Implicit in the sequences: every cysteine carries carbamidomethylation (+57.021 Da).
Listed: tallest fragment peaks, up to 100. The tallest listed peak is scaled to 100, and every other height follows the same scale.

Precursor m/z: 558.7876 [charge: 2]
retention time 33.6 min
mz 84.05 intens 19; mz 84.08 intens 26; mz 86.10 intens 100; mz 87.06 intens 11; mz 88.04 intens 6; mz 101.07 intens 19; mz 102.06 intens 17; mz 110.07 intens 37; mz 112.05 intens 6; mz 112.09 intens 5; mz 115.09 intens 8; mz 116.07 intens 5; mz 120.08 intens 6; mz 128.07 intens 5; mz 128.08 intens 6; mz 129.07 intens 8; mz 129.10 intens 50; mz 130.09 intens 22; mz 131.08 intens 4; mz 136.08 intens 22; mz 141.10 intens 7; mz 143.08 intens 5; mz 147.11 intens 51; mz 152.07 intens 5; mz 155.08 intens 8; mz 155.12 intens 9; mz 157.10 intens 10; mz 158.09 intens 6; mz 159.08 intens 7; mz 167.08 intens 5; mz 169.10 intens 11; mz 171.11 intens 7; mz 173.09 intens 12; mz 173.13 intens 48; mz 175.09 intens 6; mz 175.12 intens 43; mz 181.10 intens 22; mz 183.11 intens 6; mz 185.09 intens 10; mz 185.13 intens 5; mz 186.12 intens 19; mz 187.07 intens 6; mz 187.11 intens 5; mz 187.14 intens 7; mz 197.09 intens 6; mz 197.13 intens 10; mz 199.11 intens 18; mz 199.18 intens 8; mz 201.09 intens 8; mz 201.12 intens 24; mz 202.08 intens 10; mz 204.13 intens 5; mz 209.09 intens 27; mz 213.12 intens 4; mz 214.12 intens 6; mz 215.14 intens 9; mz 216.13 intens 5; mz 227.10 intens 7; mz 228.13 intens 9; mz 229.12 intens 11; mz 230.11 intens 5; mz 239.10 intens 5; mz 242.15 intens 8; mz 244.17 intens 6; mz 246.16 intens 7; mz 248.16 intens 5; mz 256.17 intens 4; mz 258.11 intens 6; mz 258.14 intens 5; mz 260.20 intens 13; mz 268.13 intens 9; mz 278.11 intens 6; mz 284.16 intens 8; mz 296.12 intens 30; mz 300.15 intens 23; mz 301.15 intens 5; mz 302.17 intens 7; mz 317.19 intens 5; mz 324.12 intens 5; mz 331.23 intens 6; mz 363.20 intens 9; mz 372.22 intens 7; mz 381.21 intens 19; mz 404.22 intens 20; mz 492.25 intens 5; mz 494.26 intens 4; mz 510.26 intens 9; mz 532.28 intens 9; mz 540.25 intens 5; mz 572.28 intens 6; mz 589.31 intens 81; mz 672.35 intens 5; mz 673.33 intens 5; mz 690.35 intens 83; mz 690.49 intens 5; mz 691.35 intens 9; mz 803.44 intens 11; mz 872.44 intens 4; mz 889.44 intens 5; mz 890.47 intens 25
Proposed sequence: EPSLTGQSAAR (prob. 0.99)
Molecular formula: C45H77N15O18
Theoretical neutral mass: 1115.5571 Da
Explained intensity: 43%
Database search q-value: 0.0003
Source protein: Calcium-transporting ATPase (mca-3, B7CED8)
Protein's organism: Caenorhabditis elegans
Observed mass: 1115.561 Da
Residues whose order the peaks leave open: none
Fragment ions: [(175.12, "y(1)+"), (246.16, "y(2)+"), (317.19, "y(3)+"), (404.22, "y(4)+"), (532.28, "y(5)+"), (589.31, "y(6)+"), (690.35, "y(7)+"), (803.44, "y(8)+"), (890.47, "y(9)+"), (494.26, "y(10)++"), (227.10, "b(2)+"), (158.09, "y(1)-NH3+"), (572.28, "y(6)-NH3+"), (672.35, "y(7)-H2O+"), (673.33, "y(7)-NH3+"), (209.09, "b(2)-H2O+"), (296.12, "b(3)-H2O+"), (510.26, "b(5)-H2O+"), (102.06, "a(1)+"), (199.11, "a(2)+"), (230.11, "SAA internal"), (284.16, "SLT-H2O internal"), (302.17, "SLT internal"), (84.05, "immonium E-H2O"), (86.10, "immonium L/I"), (101.07, "immonium Q"), (112.09, "immonium R-NH3")]

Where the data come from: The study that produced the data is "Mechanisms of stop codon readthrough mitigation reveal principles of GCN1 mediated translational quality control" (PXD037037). Organisms in this study: Caenorhabditis elegans and Homo sapiens. The digesting enzyme was trypsin. Fragmentation by HCD; spectra measured on Q Exactive HF.